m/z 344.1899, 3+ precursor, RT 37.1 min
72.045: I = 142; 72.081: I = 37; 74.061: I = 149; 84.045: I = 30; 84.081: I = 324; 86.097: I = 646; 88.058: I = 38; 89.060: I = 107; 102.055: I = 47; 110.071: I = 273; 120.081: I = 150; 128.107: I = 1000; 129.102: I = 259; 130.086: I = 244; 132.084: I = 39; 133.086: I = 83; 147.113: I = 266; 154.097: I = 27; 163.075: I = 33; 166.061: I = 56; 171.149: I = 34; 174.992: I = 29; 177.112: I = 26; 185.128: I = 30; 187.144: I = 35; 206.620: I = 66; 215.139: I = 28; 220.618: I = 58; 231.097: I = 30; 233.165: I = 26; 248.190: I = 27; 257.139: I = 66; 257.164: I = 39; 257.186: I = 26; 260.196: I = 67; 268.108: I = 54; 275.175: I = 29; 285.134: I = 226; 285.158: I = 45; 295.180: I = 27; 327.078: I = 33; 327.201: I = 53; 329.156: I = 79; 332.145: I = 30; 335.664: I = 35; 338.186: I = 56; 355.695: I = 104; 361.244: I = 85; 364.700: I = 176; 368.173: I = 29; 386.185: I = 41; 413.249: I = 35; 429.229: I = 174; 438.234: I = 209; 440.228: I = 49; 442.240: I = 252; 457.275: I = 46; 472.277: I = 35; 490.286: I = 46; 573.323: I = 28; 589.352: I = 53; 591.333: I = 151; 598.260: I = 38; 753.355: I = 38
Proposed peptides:
* (+42.01)-LFHTETLK | 0.99
Theoretical neutral mass: 1029.5495 Da
Matched intensity: 77%
Cleavages seen: 7 of 7
Protein match: Rho guanine nucleotide exchange factor 10 (ARHGEF10, O15013)
Location: 1134-1141
Organism: Homo sapiens
Order not shown by the fragments: none
Peak annotations:
mz,ion
74.061,y1++
84.045,Imm-E-H2O
84.081,Imm-K-NH3
86.097,Imm-L/I
102.055,Imm-E
110.071,Imm-H
120.081,Imm-F
128.107,a1+
129.102,y1-H2O+
130.086,y1-NH3+
147.113,y1+
187.144,int. TL-CO
215.139,int. TL
220.618,b3++
231.097,int. TE
257.139,int. FH-CO
260.196,y2+
275.175,a2+
285.134,int. FH
285.158,b2-H2O+
332.145,int. TET
335.664,b5++
338.186,precursor-H2O+++
355.695,y6-H2O++
361.244,y3+
364.700,y6++
386.185,b6++
429.229,y7-H2O++
438.234,y7++
440.228,b3+
472.277,y4-H2O+
490.286,y4+
573.323,y5-H2O+
591.333,y5+
753.355,b6-H2O+

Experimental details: The sample is from Homo sapiens. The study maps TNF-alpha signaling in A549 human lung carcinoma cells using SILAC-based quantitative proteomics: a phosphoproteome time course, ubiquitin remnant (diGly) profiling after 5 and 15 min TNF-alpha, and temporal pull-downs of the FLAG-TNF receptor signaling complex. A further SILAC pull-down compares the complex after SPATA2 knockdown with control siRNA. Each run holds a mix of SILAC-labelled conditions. Sample details: strain: A549; material: cells; treatment: TNF-alpha; extract: FLAG-TNF receptor complex pull-down, in-gel digestion; method: SILAC labelling; fraction: 2. enzyme=trypsin. Fragmentation technique: HCD.